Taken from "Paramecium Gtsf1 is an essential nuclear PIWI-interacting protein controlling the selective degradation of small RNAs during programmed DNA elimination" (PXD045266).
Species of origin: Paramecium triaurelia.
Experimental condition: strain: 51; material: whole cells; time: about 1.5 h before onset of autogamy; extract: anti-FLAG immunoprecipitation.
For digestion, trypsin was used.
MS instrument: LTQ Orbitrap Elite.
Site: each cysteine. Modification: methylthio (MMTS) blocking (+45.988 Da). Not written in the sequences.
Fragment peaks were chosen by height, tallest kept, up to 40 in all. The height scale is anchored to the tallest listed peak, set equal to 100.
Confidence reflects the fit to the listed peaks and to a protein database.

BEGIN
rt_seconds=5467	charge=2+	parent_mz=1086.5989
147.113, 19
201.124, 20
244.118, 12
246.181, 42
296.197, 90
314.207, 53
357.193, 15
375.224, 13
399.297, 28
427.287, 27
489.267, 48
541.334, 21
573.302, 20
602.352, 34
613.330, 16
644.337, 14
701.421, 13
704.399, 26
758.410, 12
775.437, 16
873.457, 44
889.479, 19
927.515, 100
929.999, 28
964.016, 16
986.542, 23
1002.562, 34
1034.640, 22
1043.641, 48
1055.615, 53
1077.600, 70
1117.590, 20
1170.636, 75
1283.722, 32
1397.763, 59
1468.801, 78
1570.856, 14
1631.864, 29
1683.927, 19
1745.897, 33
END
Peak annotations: 147.11 y_1, 201.12 b_2, 246.18 y_2, 296.20 b_3-H2O, 314.21 b_3, 375.22 y_3, 489.27 y_4, 541.33 b_5, 602.35 y_5, 701.42 y_6, 704.40 b_6, 758.41 b_7-NH3, 775.44 b_7, 873.46 y_15^2+, 889.48 b_8, 927.52 y_8, 930.00 y_16^2+, 964.02 b_17^2+, 986.54 y_17^2+, 1002.56 b_9, 1055.62 y_9, 1077.60 parent-H2O^2+, 1117.59 b_10, 1170.64 y_10, 1283.72 y_11, 1397.76 y_12, 1468.80 y_13, 1570.86 b_14, 1631.86 y_14, 1683.93 b_15, 1745.90 y_15
Best hit: LSLINYANIDKPEVINEVK [near certain]
Mods: none
Monoisotopic mass: 2171.1838 Da
Precursor error: -0.2 ppm
Backbone bonds with an ion: 16 of 18
Protein match: Uncharacterized protein (POCTA_138.1.T0950147, A0A8S1WHA2)
Neutral mass: 2171.183 Da